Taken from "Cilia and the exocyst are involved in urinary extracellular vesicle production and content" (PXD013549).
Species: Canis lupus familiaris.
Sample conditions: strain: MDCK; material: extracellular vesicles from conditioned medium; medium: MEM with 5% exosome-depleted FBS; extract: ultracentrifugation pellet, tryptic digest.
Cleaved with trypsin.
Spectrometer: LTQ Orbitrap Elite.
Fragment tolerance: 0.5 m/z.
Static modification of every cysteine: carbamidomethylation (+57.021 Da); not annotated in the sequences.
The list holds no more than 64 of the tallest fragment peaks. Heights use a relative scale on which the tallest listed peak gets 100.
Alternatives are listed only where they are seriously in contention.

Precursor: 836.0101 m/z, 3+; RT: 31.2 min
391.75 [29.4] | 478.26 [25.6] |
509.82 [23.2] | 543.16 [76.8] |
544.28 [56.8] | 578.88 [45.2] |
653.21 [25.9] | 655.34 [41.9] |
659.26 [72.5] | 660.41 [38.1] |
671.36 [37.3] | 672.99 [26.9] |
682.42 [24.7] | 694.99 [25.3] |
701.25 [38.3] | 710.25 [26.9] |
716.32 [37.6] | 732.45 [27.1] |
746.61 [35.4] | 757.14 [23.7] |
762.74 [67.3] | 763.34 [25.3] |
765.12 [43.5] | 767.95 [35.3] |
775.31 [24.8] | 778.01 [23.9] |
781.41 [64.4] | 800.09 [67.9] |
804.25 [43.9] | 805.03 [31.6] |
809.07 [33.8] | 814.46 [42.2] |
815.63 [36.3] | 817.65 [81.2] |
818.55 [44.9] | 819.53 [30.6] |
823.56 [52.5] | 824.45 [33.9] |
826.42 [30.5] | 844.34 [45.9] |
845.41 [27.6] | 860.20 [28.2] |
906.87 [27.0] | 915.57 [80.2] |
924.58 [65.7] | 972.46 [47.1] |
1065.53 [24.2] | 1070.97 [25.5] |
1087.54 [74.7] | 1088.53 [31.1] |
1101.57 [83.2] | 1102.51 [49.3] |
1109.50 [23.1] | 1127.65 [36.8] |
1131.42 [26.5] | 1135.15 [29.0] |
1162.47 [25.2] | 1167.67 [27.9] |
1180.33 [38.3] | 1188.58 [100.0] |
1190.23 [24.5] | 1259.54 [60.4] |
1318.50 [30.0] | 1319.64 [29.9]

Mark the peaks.
1188.58 is y10; 1101.57 is y9; 915.57 is y7; 543.16 is y4; 1087.54 is b9; 659.26 is b5; 924.58 is y16++; 1259.54 is y11; 1102.51 is y9 isotope; 972.46 is b8; 844.34 is b7; 1180.33 is b20++; 660.41 is b5 isotope; 716.32 is b6; 671.36 is y5; 767.95 is y13++; 1088.53 is b9 isotope; 1318.50 is b11; 1319.64 is b11 isotope; 845.41 is b7 isotope; 710.25 is y12++; 1131.42 is b19++; 653.21 is y5-H2O

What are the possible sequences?
RQVCDGQQDCASGEDEQHCVK
Chance of being right: 0.99
Close rivals: nothing close